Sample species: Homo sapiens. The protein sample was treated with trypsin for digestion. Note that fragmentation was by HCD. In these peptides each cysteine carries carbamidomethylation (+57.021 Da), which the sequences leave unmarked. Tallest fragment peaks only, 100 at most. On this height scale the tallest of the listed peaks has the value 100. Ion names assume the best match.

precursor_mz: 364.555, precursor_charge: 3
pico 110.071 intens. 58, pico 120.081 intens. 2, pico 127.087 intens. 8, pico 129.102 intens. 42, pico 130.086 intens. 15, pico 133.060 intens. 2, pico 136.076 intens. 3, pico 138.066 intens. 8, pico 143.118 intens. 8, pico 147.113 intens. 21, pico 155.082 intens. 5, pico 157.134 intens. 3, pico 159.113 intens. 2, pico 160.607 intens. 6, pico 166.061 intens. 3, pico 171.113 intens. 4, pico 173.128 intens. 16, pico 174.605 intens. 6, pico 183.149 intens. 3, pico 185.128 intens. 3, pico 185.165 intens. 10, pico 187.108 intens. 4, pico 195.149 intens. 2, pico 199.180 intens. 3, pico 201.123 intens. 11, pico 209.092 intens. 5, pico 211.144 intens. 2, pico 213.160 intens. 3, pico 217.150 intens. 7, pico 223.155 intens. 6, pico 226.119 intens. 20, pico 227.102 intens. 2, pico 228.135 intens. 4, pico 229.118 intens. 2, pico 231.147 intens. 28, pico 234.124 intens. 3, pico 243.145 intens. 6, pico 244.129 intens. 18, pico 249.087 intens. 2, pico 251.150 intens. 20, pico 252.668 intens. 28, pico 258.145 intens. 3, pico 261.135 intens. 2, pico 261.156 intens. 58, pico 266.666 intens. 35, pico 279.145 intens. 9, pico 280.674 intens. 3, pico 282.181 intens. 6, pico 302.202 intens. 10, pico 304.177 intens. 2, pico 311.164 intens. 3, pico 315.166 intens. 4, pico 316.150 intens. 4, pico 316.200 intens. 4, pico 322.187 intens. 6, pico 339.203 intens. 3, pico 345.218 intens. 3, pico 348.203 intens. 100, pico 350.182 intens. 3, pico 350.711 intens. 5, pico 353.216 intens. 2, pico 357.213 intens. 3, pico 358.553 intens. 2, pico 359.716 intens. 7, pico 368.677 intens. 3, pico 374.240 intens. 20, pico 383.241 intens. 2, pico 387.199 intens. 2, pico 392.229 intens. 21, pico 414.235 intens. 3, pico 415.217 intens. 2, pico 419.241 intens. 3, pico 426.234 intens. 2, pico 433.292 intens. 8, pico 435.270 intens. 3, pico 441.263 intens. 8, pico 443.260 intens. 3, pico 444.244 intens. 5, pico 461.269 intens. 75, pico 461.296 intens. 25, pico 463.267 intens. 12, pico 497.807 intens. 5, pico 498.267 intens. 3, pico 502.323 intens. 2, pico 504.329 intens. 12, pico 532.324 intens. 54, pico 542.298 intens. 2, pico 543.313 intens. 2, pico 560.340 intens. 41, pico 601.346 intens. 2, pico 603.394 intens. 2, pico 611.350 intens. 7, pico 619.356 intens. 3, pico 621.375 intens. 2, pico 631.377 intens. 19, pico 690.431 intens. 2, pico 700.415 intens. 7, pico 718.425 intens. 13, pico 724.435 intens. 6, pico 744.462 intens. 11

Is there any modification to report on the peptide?
No reportable modification.

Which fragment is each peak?
immonium H 110.071
y1-H2O 129.102
y1-NH3 130.086
internal AV-CO 143.118
y1 147.113
internal LA-CO 157.134
internal VS-CO 159.113
internal AV 171.113
internal SL-CO 173.128
b3^2 174.605
a2 183.149
internal LA 185.128
internal VS 187.108
internal SL 201.123
b2 211.144
internal LH-CO 223.155
internal LN 228.135
b4^2 231.147
y2-H2O 243.145
y2-NH3 244.129
internal LH 251.150
internal AVS 258.145
y2 261.156
b5^2 266.666
y5^2 280.674
internal SLN 315.166
b6^2 316.200
internal HLA 322.187
b3 348.203
b7-H2O^2 350.711
y3-NH3 357.213
p-H2O^3 358.553
b7^2 359.716
y3 374.240
internal VSLN 414.235
internal LHLA 435.270
y8^2 441.263
y4-H2O 443.260
y4-NH3 444.244
y4 461.269
y9^2 497.807
a5 504.329
b5 532.324
y5-NH3 543.313
y5 560.340
y6 631.377
a7 690.431
b7-H2O 700.415
b7 718.425
y7 744.462

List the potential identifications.
PLHLAVSLNK - 0.99

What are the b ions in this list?
b2, b3, b4, b5, b6 and b7.

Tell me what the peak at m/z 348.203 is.
The peak at m/z 348.203 is assigned to b3, which represents the first 3 residues (PLH), charge 1+.

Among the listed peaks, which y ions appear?
y1, y2, y3, y4, y5, y6, y7, y8 and y9.

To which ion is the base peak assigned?
m/z 348.203 is due to b3, that is, the first 3 residues (PLH), charge 1+.